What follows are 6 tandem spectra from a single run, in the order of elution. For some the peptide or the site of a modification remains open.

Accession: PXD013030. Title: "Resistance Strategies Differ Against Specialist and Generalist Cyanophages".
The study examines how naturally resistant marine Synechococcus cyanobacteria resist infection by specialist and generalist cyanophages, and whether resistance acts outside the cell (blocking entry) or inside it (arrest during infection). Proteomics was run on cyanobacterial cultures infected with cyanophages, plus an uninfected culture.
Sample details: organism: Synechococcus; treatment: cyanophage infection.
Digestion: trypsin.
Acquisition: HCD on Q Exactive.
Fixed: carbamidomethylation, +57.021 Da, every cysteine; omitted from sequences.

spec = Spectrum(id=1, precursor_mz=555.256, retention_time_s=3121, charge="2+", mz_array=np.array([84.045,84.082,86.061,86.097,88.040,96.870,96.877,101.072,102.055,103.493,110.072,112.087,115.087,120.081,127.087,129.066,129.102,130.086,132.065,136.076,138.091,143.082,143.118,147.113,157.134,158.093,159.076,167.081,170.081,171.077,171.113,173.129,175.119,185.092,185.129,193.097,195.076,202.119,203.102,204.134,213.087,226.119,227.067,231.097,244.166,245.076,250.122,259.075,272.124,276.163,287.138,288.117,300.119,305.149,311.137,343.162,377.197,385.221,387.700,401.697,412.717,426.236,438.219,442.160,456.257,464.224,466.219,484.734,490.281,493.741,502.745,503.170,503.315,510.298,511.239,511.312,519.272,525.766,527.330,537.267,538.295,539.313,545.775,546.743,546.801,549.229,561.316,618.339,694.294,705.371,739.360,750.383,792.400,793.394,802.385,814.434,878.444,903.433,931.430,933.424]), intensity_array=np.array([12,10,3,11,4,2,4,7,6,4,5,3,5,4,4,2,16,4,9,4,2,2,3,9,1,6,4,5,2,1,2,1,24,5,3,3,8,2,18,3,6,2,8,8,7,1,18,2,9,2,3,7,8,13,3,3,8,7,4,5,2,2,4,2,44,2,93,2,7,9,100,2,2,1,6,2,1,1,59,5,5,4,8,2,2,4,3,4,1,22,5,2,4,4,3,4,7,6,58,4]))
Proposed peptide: unassigned

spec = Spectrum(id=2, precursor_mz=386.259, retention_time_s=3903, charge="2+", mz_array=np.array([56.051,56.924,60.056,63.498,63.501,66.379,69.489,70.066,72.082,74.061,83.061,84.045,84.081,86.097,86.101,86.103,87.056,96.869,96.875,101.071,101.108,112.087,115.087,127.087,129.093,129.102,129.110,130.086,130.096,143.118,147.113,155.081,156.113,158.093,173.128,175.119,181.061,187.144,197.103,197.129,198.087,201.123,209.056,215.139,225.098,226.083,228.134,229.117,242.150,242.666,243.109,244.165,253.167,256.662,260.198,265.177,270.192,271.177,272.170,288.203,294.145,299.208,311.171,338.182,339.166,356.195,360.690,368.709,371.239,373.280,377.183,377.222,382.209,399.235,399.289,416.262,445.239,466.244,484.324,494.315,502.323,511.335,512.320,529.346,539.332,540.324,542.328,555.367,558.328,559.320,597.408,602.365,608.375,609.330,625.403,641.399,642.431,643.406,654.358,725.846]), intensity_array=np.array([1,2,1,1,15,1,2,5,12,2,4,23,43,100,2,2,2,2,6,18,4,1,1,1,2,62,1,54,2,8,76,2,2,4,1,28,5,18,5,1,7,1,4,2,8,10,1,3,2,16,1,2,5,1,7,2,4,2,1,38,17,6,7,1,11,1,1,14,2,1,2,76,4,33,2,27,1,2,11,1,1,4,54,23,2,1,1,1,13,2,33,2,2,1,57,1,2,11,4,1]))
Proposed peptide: no reliable match

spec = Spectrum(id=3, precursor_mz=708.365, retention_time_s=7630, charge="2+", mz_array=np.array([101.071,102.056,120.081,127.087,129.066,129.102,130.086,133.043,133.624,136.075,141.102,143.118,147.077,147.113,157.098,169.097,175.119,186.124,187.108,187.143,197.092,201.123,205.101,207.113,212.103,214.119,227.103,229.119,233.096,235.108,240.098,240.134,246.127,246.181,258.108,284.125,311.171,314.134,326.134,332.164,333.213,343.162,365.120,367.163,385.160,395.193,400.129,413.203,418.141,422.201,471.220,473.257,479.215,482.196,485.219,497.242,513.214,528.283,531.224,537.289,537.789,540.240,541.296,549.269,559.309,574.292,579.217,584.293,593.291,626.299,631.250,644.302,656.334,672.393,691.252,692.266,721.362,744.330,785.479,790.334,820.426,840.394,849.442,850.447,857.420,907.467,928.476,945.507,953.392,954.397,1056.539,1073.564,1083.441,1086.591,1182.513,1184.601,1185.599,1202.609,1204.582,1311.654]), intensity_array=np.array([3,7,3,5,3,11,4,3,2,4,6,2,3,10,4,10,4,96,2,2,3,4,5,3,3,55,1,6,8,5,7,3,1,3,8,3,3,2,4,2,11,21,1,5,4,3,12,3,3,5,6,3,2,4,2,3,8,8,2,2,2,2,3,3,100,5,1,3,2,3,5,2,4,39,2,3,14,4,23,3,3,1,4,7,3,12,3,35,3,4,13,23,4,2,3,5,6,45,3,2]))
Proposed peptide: not identified

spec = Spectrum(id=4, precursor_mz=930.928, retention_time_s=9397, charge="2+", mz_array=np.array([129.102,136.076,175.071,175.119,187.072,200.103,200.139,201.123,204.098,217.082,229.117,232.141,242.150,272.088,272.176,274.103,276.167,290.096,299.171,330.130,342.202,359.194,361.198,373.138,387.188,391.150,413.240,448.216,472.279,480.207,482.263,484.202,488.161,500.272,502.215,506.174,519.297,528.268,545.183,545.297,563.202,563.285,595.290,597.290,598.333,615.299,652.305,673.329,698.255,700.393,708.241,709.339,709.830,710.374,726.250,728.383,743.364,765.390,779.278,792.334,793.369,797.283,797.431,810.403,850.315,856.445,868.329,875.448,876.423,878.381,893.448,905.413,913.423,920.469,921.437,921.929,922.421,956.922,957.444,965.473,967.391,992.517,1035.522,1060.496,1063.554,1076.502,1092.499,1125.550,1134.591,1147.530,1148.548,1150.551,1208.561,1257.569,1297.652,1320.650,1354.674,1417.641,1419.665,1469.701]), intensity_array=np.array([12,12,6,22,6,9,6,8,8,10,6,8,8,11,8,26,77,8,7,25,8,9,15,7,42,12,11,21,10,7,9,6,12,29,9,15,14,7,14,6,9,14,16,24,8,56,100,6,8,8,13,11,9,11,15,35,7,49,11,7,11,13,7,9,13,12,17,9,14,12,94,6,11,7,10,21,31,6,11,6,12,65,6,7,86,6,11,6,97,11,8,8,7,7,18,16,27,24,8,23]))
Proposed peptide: unassigned
Several fragments fit a peptide of similar m/z: SSDTDGYAAVQIGFGDTR (2+), giving 175.071 [b2] | 175.119 [y1] | 276.167 [y2] | 290.096 [b3] | 448.216 [y4] | 506.174 [b5] | 652.305 [y6] | 765.390 [y7] | 868.329 [b9] | 893.448 [y8] | 992.517 [y9] | 1063.554 [y10] | 1134.591 [y11] | 1297.652 [y12] | 1354.674 [y13] | 1469.701 [y14]

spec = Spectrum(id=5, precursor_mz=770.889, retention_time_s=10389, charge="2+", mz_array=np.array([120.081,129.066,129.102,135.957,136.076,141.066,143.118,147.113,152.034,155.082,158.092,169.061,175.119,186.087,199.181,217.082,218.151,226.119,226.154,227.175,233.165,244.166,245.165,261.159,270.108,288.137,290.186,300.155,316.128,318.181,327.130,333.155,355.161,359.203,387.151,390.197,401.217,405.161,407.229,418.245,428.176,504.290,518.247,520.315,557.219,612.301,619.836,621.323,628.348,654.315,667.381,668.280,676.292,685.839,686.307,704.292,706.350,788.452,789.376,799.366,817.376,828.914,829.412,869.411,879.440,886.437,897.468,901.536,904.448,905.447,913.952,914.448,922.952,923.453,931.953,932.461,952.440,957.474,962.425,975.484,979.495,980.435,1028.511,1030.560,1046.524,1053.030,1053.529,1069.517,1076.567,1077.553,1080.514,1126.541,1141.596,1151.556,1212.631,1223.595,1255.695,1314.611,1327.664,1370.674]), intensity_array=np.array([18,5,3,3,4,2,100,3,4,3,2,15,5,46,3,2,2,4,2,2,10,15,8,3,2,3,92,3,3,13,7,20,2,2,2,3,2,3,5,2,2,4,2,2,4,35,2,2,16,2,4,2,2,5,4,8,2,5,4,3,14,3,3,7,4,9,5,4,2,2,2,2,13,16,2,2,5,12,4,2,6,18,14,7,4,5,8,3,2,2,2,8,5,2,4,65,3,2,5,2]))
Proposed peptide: unassigned

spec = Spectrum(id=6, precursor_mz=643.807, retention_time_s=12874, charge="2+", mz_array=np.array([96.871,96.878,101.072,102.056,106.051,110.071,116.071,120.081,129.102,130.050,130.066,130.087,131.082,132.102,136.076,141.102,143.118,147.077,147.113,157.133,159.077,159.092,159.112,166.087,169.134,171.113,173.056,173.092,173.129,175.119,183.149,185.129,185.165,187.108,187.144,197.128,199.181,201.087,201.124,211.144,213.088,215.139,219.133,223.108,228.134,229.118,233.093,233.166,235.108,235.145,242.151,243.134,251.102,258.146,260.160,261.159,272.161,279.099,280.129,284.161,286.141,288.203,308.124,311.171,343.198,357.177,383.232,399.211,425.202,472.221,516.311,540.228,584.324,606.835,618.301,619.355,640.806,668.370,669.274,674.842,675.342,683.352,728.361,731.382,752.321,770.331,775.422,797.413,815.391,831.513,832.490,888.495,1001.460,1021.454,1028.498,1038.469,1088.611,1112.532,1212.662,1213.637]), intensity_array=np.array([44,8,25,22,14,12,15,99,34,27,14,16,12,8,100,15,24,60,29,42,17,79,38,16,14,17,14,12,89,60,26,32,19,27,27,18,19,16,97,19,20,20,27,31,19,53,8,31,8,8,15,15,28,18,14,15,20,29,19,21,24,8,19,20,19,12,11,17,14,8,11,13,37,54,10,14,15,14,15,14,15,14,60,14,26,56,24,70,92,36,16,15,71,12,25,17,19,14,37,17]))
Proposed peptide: no peptide assigned